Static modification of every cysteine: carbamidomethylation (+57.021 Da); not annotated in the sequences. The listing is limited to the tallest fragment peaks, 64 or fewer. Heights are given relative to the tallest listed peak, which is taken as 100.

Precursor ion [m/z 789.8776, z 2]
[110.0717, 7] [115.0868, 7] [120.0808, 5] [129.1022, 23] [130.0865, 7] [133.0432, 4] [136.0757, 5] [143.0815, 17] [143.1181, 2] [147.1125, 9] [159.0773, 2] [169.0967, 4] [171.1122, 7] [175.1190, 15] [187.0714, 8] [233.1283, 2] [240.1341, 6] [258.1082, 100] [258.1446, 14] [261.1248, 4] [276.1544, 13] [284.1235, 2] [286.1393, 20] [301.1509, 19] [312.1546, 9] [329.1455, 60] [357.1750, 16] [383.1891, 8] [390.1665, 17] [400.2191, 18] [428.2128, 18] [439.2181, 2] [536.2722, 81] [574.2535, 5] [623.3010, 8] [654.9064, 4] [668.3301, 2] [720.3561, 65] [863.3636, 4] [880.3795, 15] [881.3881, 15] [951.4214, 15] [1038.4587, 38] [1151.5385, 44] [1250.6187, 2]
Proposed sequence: AADAVLSACPSPYEK
Confidence in the match: confident, 99%
Molecular formula: C68H107N17O24S
Calculated monoisotopic mass: 1577.7396 Da
Backbone bonds with an ion: 13 of 14
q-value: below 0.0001
Marked peaks:
mz,ion
115.0868,a2
129.1022,y1-H2O
130.0865,y1-NH3
133.0432,imm C(cam)
136.0757,imm Y
143.0815,b2
143.1181,AV-CO internal
147.1125,y1
159.0773,SA internal
171.1122,AV internal
187.0714,AD internal
233.1283,PY-CO internal
258.1082,b3
258.1446,y2-H2O
261.1248,PY internal
276.1544,y2
286.1393,DAV internal
301.1509,a4
329.1455,b4
357.1750,ADAV internal
390.1665,PYE internal
400.2191,a5
428.2128,b5
439.2181,y3
536.2722,y4
574.2535,PSPYE internal
623.3010,y5
720.3561,y6
863.3636,y7-NH3
880.3795,y7
881.3881,y7 iso1
951.4214,y8
1038.4587,y9
1151.5385,y10
1250.6187,y11

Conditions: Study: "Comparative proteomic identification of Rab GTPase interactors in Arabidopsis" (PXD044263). The material is from Arabidopsis thaliana. Conditions of this sample: strain: Col-0; material: roots; treatment: naphthyl acetic acid; dose: 5 µM; time: 3 days after treatment (17 days growth); medium: 0.3x Murashige and Skoog, 1% sucrose, liquid; extract: anti-GFP co-immunoprecipitation of crosslinked microsomes. Enzymatic digestion was performed using trypsin. Analysis was carried out on Q Exactive.